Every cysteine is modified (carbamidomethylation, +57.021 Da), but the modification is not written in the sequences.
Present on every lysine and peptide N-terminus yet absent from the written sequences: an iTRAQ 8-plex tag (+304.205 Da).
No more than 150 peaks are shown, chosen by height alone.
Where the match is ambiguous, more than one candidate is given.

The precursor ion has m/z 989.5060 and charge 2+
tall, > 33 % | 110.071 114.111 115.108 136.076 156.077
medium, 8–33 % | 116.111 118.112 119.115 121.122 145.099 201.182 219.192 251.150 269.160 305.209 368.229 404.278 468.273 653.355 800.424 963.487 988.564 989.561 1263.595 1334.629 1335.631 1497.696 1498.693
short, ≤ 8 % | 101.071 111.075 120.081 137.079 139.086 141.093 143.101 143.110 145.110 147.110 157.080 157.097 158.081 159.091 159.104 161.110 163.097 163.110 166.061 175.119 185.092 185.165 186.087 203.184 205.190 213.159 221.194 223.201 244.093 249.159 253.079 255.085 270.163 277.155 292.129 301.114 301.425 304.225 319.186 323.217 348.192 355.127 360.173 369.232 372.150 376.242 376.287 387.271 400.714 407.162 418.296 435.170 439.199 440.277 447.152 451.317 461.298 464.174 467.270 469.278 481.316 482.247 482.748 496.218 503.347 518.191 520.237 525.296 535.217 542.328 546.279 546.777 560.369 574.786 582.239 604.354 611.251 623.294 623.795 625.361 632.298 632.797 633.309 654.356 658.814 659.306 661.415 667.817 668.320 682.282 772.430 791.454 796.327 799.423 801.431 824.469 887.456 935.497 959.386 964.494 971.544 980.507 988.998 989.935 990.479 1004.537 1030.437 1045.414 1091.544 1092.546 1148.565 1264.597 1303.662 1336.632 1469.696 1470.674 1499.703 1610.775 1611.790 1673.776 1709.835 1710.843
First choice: YGQFYQGDAYIVLH (0.99)
Calculated mass: 1976.9939 Da; Precursor mass error: +1.8 ppm; Bond coverage: 13 of 13; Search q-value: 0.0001; Taxon: Penaeus vannamei; Cleavage: one end was not made by the enzyme
Peak annotations: 101.07 is Q immonium, 110.07 is H immonium, 111.08 is H immonium iso1, 114.11 is reporter, 115.11 is reporter, 116.11 is reporter, 118.11 is reporter, 119.12 is reporter, 121.12 is reporter, 136.08 is Y immonium, 137.08 is Y immonium iso1, 156.08 is y1, 157.08 is y1 iso1, 185.17 is internal-IV-28, 186.09 is internal-GQ, 213.16 is internal-IV, 244.09 is internal-GDA, 249.16 is internal-YI-28, 251.15 is y2-18, 269.16 is y2, 270.16 is y2 iso1, 277.16 is internal-YI, 292.13 is internal-YQ, 301.11 is internal-QGD, 305.21 is whole tag, 348.19 is internal-AYI, 368.23 is y3, 369.23 is y3 iso1, 372.15 is internal-QGDA, 439.20 is internal-QFY, 440.28 is a1, 464.17 is internal-YQGD, 468.27 is b1, 469.28 is b1 iso1, 481.32 is y4, 496.22 is internal-GQFY, 525.30 is b2, 625.36 is a3, 653.36 is b3, 654.36 is b3 iso1, 772.43 is a4, 800.42 is b4, 801.43 is b4 iso1, 887.46 is y8, 935.50 is a5, 963.49 is b5, 964.49 is b5 iso1, 980.51 is precursor-18(2+), 1091.54 is b6, 1092.55 is b6 iso1, 1148.57 is b7, 1263.60 is b8, 1264.60 is b8 iso1, 1334.63 is b9, 1335.63 is b9 iso1, 1336.63 is b9 iso2, 1469.70 is a10, 1497.70 is b10, 1498.69 is b10 iso1, 1499.70 is b10 iso2, 1610.78 is b11, 1611.79 is b11 iso1, 1709.84 is b12, 1710.84 is b12 iso1

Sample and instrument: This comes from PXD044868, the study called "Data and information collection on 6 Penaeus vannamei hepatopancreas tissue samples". The origin of the sample is Penaeus vannamei. Hepatopancreas protein extraction, iTRAQ labelling of pooled subgroups (3 per group), LC-MS/MS on a Q Exactive HF. The sample: material: hepatopancreas; treatment: white spot syndrome virus infection; time: 12 h post infection. The digest was prepared with trypsin. Analysis was carried out on Q Exactive HF.